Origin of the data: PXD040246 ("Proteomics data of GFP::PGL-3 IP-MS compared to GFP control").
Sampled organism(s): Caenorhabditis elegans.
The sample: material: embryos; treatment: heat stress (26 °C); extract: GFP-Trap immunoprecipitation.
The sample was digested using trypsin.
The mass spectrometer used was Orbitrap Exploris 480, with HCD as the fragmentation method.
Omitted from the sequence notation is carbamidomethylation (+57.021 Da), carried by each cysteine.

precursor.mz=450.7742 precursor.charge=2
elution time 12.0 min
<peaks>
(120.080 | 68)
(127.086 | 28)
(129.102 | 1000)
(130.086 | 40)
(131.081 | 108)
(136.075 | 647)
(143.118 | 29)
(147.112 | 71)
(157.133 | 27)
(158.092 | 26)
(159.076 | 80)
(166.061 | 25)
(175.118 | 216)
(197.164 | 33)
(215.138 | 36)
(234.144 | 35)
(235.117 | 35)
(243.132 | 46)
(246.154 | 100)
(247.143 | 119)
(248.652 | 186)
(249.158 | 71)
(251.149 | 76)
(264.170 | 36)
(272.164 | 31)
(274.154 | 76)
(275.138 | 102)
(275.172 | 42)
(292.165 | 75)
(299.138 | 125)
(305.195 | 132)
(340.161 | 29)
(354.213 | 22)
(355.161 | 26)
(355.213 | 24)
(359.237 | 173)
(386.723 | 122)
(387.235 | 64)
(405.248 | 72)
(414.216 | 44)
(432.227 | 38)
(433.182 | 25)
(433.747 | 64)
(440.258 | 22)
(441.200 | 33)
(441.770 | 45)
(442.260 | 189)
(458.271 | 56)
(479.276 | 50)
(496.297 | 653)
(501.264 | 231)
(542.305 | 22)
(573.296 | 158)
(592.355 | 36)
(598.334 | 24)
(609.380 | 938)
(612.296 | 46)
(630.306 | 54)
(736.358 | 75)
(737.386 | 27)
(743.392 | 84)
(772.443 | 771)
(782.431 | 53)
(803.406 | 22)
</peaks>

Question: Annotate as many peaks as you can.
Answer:
Imm-Y 136.075
y1-NH3 158.092
y1 175.118
y2 246.154
y4²⁺ 248.652
internal-IH 251.149
a2 264.170
b2-H2O 274.154
b2-NH3 275.138
b2 292.165
y5²⁺ 305.195
y3 359.237
y6²⁺ 386.723
b3-H2O 387.235
b3 405.248
prec-H2O²⁺ 441.770
prec-NH3²⁺ 442.260
y4 496.297
b4 542.305
y5-NH3 592.355
y5 609.380
y6 772.443

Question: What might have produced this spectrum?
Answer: KYIHLAR
Posterior probability: 99%
Not ruled out: none

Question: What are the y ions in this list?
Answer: y1, y2, y3, y4, y5 and y6.

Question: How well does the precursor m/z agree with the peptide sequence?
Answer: The calculated m/z is 450.7743, so the error is -0.3 ppm.